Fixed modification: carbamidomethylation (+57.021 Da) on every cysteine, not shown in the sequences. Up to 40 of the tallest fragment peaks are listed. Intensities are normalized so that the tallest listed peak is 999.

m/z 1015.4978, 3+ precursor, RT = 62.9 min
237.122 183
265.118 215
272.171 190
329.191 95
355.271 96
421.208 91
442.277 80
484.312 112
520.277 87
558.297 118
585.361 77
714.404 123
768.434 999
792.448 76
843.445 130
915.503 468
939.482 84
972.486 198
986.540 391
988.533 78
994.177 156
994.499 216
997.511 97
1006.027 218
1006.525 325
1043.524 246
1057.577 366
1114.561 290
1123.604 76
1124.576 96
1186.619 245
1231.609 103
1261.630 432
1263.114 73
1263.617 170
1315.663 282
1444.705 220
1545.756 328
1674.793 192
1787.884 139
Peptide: TYVGVVDGEKEGDSPQLM(ox)AIM(ox)NHVLGPR (prob. 0.90)
Modifications: oxidation on M18 and oxidation on M21
Chemical formula: C130H210N36O44S2
Calculated monoisotopic mass: 3043.4743 Da
Error: -0.9 ppm
Bond coverage: 9 of 27
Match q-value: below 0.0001
Source protein: Villin-1 (Vil1, Q62468)
Protein's organism: Mus musculus
Precursor neutral mass: 3043.472 Da
Order not shown by the fragments: T1-Y2, V3-G4, V6-M18, A19-I20, N22-V24, P27-R28
Peak labels:
272.171: y2
329.191: y3
442.277: y4
792.448: y7
939.482: y8
1123.604: y10
1263.114: y23^2
265.118: b2
421.208: b4
520.277: b5
237.122: a2
1263.617: y23^2 13C

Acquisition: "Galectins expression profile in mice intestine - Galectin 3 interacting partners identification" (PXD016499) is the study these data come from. Organism(s): Mus musculus. Sample conditions: strain: C57BL/6; material: jejunum enterocytes. Enzyme: trypsin. Ions fragmented via HCD.